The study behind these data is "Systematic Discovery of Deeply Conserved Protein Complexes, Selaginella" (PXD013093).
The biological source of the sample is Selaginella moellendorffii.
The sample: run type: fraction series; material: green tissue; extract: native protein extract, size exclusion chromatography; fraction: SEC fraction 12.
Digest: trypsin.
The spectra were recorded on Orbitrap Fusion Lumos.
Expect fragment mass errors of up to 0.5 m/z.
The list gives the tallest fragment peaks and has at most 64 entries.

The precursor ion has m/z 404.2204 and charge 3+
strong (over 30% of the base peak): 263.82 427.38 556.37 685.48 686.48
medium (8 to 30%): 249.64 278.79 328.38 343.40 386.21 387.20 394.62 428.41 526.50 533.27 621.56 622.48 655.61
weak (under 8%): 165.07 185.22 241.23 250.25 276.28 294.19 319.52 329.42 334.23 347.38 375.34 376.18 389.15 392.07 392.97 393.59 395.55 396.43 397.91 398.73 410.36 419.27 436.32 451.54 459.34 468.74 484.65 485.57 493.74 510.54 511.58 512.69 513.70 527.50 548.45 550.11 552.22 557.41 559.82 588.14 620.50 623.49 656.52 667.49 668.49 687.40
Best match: KINAVEFDFK [firm]
Modified residues: none
Formula: C57H87N13O16
Precursor mass error: -0.0 ppm
Intensity explained: 55%
Bond coverage: 3 of 9
Residues whose order the peaks leave open: K1-A4, F7-K10
Identified fragments:
685.48 → y5
427.38 → b4
263.82 → b5^2
686.48 → y5 13C
556.37 → y4
328.38 → a3 or b6^2
526.50 → b5
655.61 → b6
278.79 → y4^2
343.40 → y5^2
557.41 → y4 13C
656.52 → b6 13C
410.36 → b4-NH3